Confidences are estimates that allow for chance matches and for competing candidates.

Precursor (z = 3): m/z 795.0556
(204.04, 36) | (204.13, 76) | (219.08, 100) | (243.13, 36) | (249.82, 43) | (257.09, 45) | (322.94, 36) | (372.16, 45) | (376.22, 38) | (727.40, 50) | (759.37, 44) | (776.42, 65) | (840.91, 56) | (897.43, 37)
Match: M(ox)AEELLYPAM(ox)EDGRLDVTIGK
Match probability: 60%
Lower-ranked matches: another sequence or form 40%
Annotated peaks:
  204.13 y2
  759.37 y14++
  840.91 y15++
  219.08 b2

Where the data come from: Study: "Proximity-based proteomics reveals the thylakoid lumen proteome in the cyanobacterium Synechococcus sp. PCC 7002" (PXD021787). The study's record names Synechococcus sp. and Picosynechococcus sp. PCC 7002. Conditions of this sample: strain: PCC 7002; material: cells; medium: A+ medium, 37 °C, continuous light; treatment: biotin-phenol 2.5 mM 30 min then H2O2 10 mM 1 min (APEX2 labelling); extract: streptavidin enrichment of biotinylated proteins, on-bead trypsin digest. The proteins had been digested by trypsin. MS used: Q Exactive HF-X. The peak lists were processed by MaxQuant, which moves fragments of known charge to their 1+ m/z.